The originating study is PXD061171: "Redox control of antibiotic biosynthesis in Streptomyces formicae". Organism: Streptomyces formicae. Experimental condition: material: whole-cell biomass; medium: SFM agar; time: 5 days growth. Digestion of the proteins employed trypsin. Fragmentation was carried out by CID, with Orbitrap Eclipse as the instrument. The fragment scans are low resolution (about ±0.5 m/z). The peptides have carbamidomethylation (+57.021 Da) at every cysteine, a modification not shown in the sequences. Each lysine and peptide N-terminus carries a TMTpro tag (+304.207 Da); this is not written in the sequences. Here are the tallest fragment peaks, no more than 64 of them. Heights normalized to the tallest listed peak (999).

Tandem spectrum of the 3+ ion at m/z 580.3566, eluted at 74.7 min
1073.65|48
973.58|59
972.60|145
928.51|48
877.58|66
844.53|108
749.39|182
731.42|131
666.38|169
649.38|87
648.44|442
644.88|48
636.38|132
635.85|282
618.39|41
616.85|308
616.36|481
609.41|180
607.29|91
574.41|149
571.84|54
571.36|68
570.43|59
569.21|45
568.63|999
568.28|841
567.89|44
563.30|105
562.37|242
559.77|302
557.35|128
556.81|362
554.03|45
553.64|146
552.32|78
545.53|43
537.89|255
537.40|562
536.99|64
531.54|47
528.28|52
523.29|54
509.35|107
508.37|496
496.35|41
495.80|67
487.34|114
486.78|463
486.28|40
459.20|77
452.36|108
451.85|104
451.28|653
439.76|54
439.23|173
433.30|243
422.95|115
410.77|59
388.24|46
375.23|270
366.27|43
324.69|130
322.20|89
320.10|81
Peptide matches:
#1 DVVLLGATGTGK, 99%
PTMs: only the fixed ones | Monoisotopic mass: 1738.0486 Da | Intensity explained: 48% | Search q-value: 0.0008 | Neutral mass: 1738.048 Da | Order taken from the database: D1-V3, G6-A7
Labelled peaks:
1073.65|48 <b_8>
973.58|59 <b_7 13C>
972.60|145 <b_7>
928.51|48 <none>
877.58|66 <none>
844.53|108 <b_5>
749.39|182 <y_5-H2O>
731.42|131 <b_4>
666.38|169 <y_4>
649.38|87 <none>
648.44|442 <none>
644.88|48 <b_11²⁺>
636.38|132 <none>
635.85|282 <b_11-H2O²⁺>
618.39|41 <b_3>
616.85|308 <none>
616.36|481 <b_10²⁺>
609.41|180 <y_3>
607.29|91 <none>
574.41|149 <precursor-H2O³⁺>
571.84|54 <none>
571.36|68 <none>
570.43|59 <none>
569.21|45 <none>
568.63|999 <none>
568.28|841 <none>
567.89|44 <none>
563.30|105 <none>
562.37|242 <none>
559.77|302 <none>
557.35|128 <none>
556.81|362 <b_9-H2O²⁺>
554.03|45 <none>
553.64|146 <none>
552.32|78 <y_9-H2O²⁺>
545.53|43 <none>
537.89|255 <none>
537.40|562 <b_8²⁺>
536.99|64 <none>
531.54|47 <none>
528.28|52 <b_8-H2O²⁺>
523.29|54 <none>
509.35|107 <y_2 13C>
508.37|496 <y_2>
496.35|41 <none>
495.80|67 <y_8-H2O²⁺>
487.34|114 <none>
486.78|463 <b_7²⁺>
486.28|40 <none>
459.20|77 <none>
452.36|108 <none>
451.85|104 <none>
451.28|653 <y_1>
439.76|54 <none>
439.23|173 <y_7-H2O²⁺>
433.30|243 <y_1-H2O>
422.95|115 <b_5²⁺>
410.77|59 <y_6-H2O²⁺>
388.24|46 <none>
375.23|270 <none>
366.27|43 <none>
324.69|130 <none>
322.20|89 <none>
320.10|81 <none>